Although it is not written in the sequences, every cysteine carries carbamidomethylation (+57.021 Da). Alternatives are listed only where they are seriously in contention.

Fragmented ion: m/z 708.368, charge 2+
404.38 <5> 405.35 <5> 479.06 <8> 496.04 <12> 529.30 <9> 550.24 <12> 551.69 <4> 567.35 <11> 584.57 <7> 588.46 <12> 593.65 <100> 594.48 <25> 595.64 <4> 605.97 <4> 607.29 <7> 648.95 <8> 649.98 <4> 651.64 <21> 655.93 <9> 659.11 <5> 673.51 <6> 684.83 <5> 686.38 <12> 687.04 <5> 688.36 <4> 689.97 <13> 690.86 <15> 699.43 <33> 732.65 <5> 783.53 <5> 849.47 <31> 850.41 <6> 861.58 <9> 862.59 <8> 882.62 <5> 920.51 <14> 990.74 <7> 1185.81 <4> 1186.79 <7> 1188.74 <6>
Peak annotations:
m/z 849.47: y9+
m/z 920.51: y10+ +A
m/z 496.04: b6+
m/z 567.35: b7+ +A
m/z 1186.79: y14-H2O+
m/z 550.24: b7-NH3+
m/z 861.58: b11-H2O+
m/z 651.64: y15++ or y7+
m/z 699.43: precursor-H2O++
m/z 850.41: y9+ isotope
Top hit: NPGGGLAPTGGYVAGK (90%)
Mods: none
Formula: C62H98N18O20
Calculated monoisotopic mass: 1414.7205 Da
Cleavages seen: 2 of 15
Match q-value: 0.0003

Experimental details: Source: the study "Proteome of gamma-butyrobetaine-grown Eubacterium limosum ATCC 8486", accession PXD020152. The sample under study is from Eubacterium limosum. Sample details: strain: ATCC 8486; genome: CP019962.1; material: cells; treatment: gamma-butyrobetaine as growth substrate; dose: 50 mM; medium: defined anaerobic low salt medium. Enzyme: trypsin. The experiment used Orbitrap Fusion as its mass spectrometer. Fragments were measured at unit resolution, so match them within 0.5 m/z.